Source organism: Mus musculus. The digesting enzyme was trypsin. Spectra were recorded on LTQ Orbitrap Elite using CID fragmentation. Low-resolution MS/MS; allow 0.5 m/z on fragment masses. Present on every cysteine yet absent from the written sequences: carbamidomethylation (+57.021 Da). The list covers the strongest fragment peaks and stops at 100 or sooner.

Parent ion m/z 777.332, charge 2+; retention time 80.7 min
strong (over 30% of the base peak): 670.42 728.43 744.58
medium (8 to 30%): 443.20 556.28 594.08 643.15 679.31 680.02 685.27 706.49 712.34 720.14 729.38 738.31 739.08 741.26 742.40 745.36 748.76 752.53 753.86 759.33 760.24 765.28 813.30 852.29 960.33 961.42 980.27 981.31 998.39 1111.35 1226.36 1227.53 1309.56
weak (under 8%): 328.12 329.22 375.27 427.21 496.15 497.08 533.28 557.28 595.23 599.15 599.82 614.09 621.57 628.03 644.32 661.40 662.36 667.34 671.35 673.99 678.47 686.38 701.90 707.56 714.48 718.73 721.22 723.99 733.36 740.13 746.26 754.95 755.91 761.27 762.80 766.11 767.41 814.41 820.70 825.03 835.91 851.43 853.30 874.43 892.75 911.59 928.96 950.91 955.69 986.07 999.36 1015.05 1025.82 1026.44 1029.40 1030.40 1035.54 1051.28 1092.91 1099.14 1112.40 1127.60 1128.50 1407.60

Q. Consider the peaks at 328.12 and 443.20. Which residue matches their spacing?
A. That is a gap of 115.08, so it matches aspartate (D) (residue mass 115.03).

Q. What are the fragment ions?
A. 728.43: p-H3PO4++ | 670.42: y10++ | 980.27: y7-H2O+ | 556.28: b5+ | 998.39: y7+ | 741.26: y5+ | 594.08: y4+ | 443.20: b4+ | 960.33: b8+ | 981.31: y7-H2O+ isotope | 1226.36: y9+ | 685.27: b6+ | 742.40: y5+ isotope | 813.30: b7+ | 852.29: y6-NH3+ | 720.14: y11++ | 1227.53: y9+ isotope | 961.42: b8+ isotope | 1309.56: b11-H3PO4+ | 643.15: y5-H3PO4+ | 1111.35: y8+ | 667.34: b6-H2O+ | 1029.40: b9-H3PO4+ | 595.23: y4+ isotope | 1407.60: b11+ | 496.15: y4-H3PO4+ | 814.41: b7+ isotope | 328.12: b3+ | 557.28: b5+ isotope | 999.36: y7+ isotope | 853.30: y6-NH3+ isotope | 1030.40: b9-H3PO4+ isotope | 644.32: y5-H3PO4+ isotope | 1112.40: y8+ isotope | 427.21: y3+ | 686.38: b6+ isotope | 1127.60: b9+

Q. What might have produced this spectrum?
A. {"DVLDIEQFS[+79.9663]T[+79.9663]VK": "secure"}